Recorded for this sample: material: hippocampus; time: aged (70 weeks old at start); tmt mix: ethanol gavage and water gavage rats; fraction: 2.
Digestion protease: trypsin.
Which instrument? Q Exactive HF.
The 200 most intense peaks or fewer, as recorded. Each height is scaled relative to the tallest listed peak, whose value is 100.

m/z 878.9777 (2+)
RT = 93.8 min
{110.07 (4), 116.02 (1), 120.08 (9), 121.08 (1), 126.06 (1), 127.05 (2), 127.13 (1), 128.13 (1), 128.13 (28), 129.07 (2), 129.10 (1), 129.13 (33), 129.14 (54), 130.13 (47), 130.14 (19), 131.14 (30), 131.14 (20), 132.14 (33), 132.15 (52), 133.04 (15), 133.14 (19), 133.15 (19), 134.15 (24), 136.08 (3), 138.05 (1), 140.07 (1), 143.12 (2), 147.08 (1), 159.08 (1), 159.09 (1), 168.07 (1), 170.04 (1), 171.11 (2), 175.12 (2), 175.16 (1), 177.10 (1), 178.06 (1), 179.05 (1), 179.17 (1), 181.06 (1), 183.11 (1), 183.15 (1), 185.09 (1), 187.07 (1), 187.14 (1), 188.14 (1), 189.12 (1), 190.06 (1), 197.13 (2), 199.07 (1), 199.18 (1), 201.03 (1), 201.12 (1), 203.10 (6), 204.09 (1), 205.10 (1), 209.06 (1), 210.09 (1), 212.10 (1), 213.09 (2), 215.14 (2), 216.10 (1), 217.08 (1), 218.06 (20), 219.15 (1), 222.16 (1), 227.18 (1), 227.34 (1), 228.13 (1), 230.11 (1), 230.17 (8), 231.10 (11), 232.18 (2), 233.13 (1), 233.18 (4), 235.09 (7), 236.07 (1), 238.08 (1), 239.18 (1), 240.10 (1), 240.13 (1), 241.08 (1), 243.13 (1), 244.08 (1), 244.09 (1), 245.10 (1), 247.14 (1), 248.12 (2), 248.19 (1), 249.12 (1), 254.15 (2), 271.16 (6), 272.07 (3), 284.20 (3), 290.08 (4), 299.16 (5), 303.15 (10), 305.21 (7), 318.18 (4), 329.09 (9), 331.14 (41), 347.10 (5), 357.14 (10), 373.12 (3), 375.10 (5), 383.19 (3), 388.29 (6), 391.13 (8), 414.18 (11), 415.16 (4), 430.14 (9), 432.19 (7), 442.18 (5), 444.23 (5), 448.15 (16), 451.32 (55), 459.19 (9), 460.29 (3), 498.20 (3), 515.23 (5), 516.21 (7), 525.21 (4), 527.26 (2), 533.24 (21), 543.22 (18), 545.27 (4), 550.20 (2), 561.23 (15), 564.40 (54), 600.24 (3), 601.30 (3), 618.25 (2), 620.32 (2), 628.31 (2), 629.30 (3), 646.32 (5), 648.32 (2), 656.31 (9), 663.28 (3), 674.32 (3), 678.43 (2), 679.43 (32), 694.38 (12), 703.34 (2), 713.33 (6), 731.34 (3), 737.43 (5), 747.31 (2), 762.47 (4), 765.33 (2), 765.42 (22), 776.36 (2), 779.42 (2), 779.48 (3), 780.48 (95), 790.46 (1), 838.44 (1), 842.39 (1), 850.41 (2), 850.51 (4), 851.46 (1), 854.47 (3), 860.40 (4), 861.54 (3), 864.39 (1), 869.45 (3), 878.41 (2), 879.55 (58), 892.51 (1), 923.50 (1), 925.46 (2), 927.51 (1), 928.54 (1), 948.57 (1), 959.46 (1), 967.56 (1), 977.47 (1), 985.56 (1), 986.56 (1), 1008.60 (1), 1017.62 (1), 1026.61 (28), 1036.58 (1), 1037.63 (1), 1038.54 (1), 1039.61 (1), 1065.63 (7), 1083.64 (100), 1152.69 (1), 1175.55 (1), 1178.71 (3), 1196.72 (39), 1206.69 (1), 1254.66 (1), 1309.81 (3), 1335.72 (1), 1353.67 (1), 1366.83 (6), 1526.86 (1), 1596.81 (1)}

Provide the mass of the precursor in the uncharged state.
Neutral mass = 2 × (m/z − 1.00728) = 1755.941 Da.

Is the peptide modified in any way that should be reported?
Yes; carbamidomethylation on C3 and a TMTpro tag on K13.

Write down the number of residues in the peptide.
A total of 13 residues.

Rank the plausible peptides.
TEC(cam)GLLGFVTDLK(tmtpro)
Certainty: very strong, 99%

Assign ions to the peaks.
451.32 (y1 +K(tmtpro)), 564.40 (y2 +L), 679.43 (y3 +D), 780.48 (y4 +T), 1026.61 (y6 +FV), 1083.64 (y7 +G), 1196.72 (y8 +L), 1309.81 (y9 +L), 1366.83 (y10 +G), 1526.86 (y11 +C(cam)), 231.10 (b2 +TE), 391.13 (b3 +C(cam)), 448.15 (b4 +G), 561.23 (b5 +L), 674.32 (b6 +L), 731.34 (b7 +G), 977.47 (b9 +FV), 762.47 (y4-H2O), 861.54 (y5-H2O), 1008.60 (y6-H2O), 1065.63 (y7-H2O), 1178.71 (y8-H2O), 213.09 (b2-H2O), 373.12 (b3-H2O), 430.14 (b4-H2O), 543.22 (b5-H2O), 656.31 (b6-H2O), 713.33 (b7-H2O), 860.40 (b8-H2O), 959.46 (b9-H2O), 1175.55 (b11-H2O), 203.10 (a2), 533.24 (a5), 646.32 (a6), 703.34 (a7), 143.12 (int(GL-CO)), 171.11 (int(GL)), 177.10 (int(GF-CO)), 183.11 (int(VT-H2O)), 190.06 (int(C(cam)G-CO)), 199.07 (int(TD-H2O)), 199.18 (int(LL-CO)), 201.12 (int(VT)), 205.10 (int(GF)), 217.08 (int(TD)), 218.06 (int(C(cam)G)), 219.15 (int(FV-CO)), 227.18 (int(LL)), 247.14 (int(FV)), 272.07 (int(EC(cam)-H2O)), 284.20 (int(GLL)), 290.08 (int(EC(cam))), 318.18 (int(LGF)), 329.09 (int(EC(cam)G-H2O)), 331.14 (int(C(cam)GL)), 347.10 (int(EC(cam)G)), 444.23 (int(C(cam)GLL)), 120.08 (immonium F), 133.04 (immonium C(cam)), 305.21 (whole tag), 127.13 (tag reporter), 128.13 (tag reporter), 128.13 (tag reporter), 129.13 (tag reporter), 129.14 (tag reporter), 130.13 (tag reporter), 130.14 (tag reporter), 131.14 (tag reporter), 131.14 (tag reporter), 132.14 (tag reporter), 132.15 (tag reporter), 133.14 (tag reporter), 133.15 (tag reporter), 134.15 (tag reporter), 121.08 (immonium F+i)

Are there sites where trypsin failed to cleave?
Count: 0.

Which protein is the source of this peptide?
Plasma membrane calcium-transporting ATPase 4 (Atp2b4, Q64542), residues 535 to 547 (not unique: other genes encoding it, 1).

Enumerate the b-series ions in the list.
b2, b3, b4, b5, b6, b7 and b9.